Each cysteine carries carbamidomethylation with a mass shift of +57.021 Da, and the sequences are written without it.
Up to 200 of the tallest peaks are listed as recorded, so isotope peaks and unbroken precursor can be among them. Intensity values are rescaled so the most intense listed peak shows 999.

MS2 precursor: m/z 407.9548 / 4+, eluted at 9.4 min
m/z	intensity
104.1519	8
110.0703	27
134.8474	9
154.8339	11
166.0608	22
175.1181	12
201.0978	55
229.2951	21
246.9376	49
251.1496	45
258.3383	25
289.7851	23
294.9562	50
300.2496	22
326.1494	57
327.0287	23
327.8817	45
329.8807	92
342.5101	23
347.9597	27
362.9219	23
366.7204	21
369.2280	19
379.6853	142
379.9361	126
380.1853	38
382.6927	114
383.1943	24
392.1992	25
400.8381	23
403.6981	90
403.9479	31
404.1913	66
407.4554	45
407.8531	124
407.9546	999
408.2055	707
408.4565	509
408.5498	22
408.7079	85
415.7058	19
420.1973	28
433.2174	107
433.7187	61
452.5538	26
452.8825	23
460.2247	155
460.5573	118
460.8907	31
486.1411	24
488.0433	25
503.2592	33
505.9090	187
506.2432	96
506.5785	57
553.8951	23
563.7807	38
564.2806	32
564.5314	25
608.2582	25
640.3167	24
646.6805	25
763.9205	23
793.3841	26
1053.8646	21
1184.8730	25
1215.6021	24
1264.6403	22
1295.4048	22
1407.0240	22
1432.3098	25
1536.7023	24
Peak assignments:
175.1181	y1 +R
404.1913	y3 +ND
503.2592	y4 +V
640.3167	y5 +H
433.2174	y7²⁺ +PQ
460.2247	y11³⁺
505.9090	y12³⁺ +H
379.6853	y12⁴⁺
251.1496	b2 +IH
382.6927	b6²⁺
563.7807	b9²⁺ +PQH
403.6981	p-NH3⁴⁺
407.9546	p⁴⁺
110.0703	immonium H
379.9361	y12⁴⁺ iso1
380.1853	y12⁴⁺ iso2
383.1943	b6²⁺ iso1
403.9479	p-NH3⁴⁺ iso1
408.2055	p⁴⁺ iso1
408.4565	p⁴⁺ iso2
408.7079	p⁴⁺ iso3
433.7187	y7²⁺ iso1
460.5573	y11³⁺ iso1
460.8907	y11³⁺ iso2
506.2432	y12³⁺ iso1
506.5785	y12³⁺ iso2
564.2806	b9²⁺ iso1
Assignment: IHQRNDPQHVNDR (secure)
PTMs: none | Monoisotopic mass: 1627.7927 Da | Precursor mass error: -1.6 ppm | Explained intensity: 75% | Order not fixed by the main ion series: Q3-D6, P7-Q8, N11-D12

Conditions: Recorded for this sample: run type: standard. Fragmentation technique: HCD. Material: synthetic peptides.